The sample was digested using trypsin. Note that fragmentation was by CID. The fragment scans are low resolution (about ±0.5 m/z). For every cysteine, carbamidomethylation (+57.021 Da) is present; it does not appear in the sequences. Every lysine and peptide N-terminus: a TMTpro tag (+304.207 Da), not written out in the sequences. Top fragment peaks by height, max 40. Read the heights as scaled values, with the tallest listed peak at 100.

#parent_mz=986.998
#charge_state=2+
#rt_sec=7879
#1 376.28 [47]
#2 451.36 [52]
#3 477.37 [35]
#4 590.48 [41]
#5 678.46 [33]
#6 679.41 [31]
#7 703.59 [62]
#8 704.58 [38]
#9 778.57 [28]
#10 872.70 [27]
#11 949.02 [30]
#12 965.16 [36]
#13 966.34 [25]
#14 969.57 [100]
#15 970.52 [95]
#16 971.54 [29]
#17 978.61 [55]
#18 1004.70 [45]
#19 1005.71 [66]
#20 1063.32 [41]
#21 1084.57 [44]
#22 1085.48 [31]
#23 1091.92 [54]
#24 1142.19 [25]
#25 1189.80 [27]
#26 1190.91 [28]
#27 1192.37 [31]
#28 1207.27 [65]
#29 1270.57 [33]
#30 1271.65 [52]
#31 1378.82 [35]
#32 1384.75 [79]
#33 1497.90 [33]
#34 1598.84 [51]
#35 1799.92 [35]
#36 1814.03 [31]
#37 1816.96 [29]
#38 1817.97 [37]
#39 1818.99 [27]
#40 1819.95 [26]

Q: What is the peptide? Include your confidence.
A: ATILWDNAFSEMDR [confident]

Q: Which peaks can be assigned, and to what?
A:
376.28,b1
477.37,b2
590.48,b3
703.59,b4
872.70,b5-NH3
969.57,y8
1004.70,b6
1084.57,y9
1085.48,y9 isotope
1189.80,b8
1270.57,y10

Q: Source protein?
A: Signal transducer and activator of transcription 6 (STAT6, P42226), residues 424 to 437.